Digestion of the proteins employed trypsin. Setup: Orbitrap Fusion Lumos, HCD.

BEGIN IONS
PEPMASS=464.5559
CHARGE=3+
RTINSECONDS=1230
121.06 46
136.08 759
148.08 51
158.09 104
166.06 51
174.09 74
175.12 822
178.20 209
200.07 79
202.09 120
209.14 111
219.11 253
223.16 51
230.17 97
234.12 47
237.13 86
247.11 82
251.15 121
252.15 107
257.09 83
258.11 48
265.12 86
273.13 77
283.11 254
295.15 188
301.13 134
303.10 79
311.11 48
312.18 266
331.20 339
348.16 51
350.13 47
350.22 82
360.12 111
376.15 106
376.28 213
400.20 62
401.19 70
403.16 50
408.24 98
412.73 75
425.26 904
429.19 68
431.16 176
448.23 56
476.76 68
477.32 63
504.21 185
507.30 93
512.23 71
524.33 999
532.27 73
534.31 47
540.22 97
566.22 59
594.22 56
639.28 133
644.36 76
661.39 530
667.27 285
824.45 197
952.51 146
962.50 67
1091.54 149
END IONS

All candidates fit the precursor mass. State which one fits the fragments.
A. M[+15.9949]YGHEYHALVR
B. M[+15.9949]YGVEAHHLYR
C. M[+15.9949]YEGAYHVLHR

C - M[+15.9949]YEGAYHVLHR. Matched fragment ions of the b and y series: 2 for A, 3 for B and 11 for C.

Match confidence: almost certain, 99%
Identified fragments: 136.08 (imm(Y)), 158.09 (y1-NH3), 175.12 (y1), 209.14 (HV-CO internal), 223.16 (LH-CO internal), 237.13 (HV internal), 247.11 (b2-CH4SO), 251.15 (LH internal), 258.11 (EGA internal), 273.13 (YH-CO internal), 283.11 (a2), 295.15 (y2-NH3), 301.13 (YH internal), 311.11 (b2), 312.18 (y2), 331.20 (y5++), 350.13 (YEG internal), 350.22 (HVL internal), 376.15 (b3-CH4SO), 400.20 (YHV internal), 408.24 (y3-NH3), 412.73 (y6++), 425.26 (y3), 429.19 (GAYH internal), 476.76 (y8++), 504.21 (b5-CH4SO), 507.30 (y4-NH3), 524.33 (y4), 532.27 (y9-H2O++), 644.36 (y5-NH3), 661.39 (y5), 667.27 (b6-CH4SO), 824.45 (y6), 952.51 (y8)